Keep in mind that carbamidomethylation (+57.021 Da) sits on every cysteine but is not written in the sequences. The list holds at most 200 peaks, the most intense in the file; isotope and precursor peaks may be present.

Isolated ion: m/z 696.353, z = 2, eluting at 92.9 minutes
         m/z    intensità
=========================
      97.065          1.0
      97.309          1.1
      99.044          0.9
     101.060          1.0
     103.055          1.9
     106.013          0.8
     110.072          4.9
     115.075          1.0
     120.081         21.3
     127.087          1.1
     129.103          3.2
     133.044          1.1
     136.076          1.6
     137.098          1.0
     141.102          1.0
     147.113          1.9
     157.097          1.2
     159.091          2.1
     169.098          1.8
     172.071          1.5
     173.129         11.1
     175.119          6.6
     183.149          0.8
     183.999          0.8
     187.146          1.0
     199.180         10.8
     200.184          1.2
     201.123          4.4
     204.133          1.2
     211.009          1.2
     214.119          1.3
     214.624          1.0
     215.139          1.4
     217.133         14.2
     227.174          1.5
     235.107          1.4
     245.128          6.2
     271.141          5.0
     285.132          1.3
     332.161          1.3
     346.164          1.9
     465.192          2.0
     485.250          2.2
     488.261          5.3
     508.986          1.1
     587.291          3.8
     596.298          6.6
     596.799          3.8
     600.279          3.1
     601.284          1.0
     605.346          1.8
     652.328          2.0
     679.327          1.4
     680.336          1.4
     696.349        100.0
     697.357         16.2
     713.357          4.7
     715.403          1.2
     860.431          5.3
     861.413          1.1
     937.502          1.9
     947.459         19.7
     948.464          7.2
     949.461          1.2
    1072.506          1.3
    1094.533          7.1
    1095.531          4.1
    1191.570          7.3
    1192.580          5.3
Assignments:
696.349 precursor^2+
120.081 imm. F
947.459 y7
217.133 int PF-28
173.129 a2
1191.570 y9
948.464 y7 isotope
1094.533 y8
175.119 y1
596.298 y9^2+
245.128 int PF
1192.580 y9 isotope
860.431 y6
713.357 y5
201.123 b2
1095.531 y8 isotope
596.799 y9^2+ isotope
587.291 y9-18^2+
600.279 y4
485.250 y3
136.076 imm. Y
235.107 int FS
332.161 int PFS
949.461 y7 2nd isotope
601.284 y4 isotope
Sequences that fit:
  SLPFSFIDFYR | 99%
Modified residues: none
Chemical formula: C69H94N14O17
Intensity explained: 72%
Bond coverage: 8 of 10
Protein's organism: Homo sapiens
Precursor neutral mass: 1390.691 Da
Order not fixed by the main ion series: S1-L2, F9-Y10

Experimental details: Biological source: Homo sapiens. Fragmentation method: HCD.